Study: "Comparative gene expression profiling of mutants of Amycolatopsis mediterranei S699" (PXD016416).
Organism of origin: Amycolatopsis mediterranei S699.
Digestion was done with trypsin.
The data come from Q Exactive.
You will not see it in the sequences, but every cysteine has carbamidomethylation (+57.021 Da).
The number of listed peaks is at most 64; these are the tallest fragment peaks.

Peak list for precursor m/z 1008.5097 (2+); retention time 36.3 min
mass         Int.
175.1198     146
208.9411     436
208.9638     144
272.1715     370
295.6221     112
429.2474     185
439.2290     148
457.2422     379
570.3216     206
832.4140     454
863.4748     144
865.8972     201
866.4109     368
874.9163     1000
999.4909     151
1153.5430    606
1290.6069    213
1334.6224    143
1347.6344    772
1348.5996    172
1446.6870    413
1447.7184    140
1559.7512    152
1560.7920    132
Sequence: TGAAGVIVGHGYTPGVTSTDR, high
Matched intensity: 55%
Cleavages seen: 7 of 20
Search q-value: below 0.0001
Protein: Inosine 5-monophosphate dehydrogenase (RAM_03950, A0A9R0NRF6)
Position in protein: 213-233
Species: Amycolatopsis mediterranei
Measured neutral mass: 2015.005 Da
Identified fragments: 175.1198 (y1 +R); 832.4140 (y8); 1153.5430 (y11 +GYT); 1290.6069 (y12 +H); 1347.6344 (y13 +G); 1446.6870 (y14 +V); 1559.7512 (y15 +I); 457.2422 (b6); 570.3216 (b7 +I); 863.4748 (b10 +VGH); 439.2290 (b6-H2O); 429.2474 (a6); 999.4909 (precursor-H2O^2+)